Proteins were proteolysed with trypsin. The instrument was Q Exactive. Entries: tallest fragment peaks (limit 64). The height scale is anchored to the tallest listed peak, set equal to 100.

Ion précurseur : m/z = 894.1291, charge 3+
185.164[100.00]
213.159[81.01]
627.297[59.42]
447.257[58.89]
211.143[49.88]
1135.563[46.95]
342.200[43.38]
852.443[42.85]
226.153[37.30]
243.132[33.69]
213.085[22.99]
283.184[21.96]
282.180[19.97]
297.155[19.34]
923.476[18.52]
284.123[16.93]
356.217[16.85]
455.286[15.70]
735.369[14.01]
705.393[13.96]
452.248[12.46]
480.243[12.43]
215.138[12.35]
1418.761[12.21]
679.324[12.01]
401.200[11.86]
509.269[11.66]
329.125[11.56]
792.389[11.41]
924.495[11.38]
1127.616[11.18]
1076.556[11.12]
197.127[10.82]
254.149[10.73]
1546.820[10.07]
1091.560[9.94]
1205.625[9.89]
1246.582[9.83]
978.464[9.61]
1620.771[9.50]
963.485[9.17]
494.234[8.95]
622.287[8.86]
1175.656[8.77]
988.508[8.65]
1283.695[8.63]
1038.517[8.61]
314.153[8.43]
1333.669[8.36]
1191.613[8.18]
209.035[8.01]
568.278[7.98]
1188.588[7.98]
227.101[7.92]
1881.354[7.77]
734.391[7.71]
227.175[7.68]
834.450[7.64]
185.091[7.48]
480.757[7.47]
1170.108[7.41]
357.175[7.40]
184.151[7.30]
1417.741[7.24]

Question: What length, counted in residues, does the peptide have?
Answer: Its length is 25 residues.

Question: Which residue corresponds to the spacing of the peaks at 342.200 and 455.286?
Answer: The separation is 113.086, consistent with leucine or isoleucine (L/I) at residue mass 113.084.

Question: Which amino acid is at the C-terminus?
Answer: E, that is, glutamate.

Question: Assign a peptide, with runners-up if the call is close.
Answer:
#1 VLELLDQLHGGIEQPDAPKPEGPVE, probability 0.99

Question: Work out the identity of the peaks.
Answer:
y4	401.200
y6	627.297
y8	852.443
y9	923.476
y10	1038.517
y11	1135.563
y11²⁺	568.278
y22²⁺	1170.108
b2	213.159
b3	342.200
b4	455.286
b11	1175.656
b13	1417.741
b18²⁺	963.485
y8-H2O	834.450
y12-NH3	1246.582
a2	185.164
PD-CO internal	185.091
PV internal	197.127
PD internal	213.085
LE-CO internal	215.138
PK internal	226.153
PE internal	227.101
LL internal	227.175
LE internal	243.132
GPV internal	254.149
PDA internal	284.123
LEL internal	356.217
LDQ internal	357.175
PKPE internal	452.248
PEGPV internal	480.243
DQLH internal	494.234
PDAPK internal	509.269

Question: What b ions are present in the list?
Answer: b2, b3, b4, b11, b13 and b18.